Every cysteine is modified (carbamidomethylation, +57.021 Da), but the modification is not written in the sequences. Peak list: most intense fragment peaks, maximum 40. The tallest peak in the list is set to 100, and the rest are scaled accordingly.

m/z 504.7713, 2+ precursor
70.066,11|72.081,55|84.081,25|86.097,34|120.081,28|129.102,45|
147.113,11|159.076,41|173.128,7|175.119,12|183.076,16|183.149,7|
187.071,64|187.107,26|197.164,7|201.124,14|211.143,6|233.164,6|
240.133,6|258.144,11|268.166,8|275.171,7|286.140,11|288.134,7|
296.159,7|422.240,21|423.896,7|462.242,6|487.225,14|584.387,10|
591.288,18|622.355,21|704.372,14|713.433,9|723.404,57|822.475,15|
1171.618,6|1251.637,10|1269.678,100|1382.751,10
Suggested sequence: N[Deamidated]AVTSIFQK
Certainty: high
Elemental formula: C45H73N11O15
Backbone bonds with an ion: 7 of 8
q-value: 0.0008
Neutral mass: 1007.528 Da
Residues whose order the peaks leave open: N1-A2
Fragment ions: 72.081 -> immonium V; 84.081 -> immonium K-NH3; 86.097 -> immonium L/I; 120.081 -> immonium F; 129.102 -> y1-H2O; 147.113 -> y1; 159.076 -> a2; 173.128 -> internal-VT-CO; 187.071 -> b2; 201.124 -> internal-VT; 258.144 -> a3; 268.166 -> y4 2+; 275.171 -> y2; 286.140 -> b3; 422.240 -> y3; 622.355 -> y5; 723.404 -> y6; 822.475 -> y7

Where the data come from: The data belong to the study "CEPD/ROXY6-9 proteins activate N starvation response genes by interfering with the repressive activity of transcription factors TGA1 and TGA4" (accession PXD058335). Source species: Arabidopsis thaliana. The peptides result from digestion with trypsin. Spectrometer: Q Exactive HF. The peak lists were processed by MaxQuant, which moves fragments of known charge to their 1+ m/z.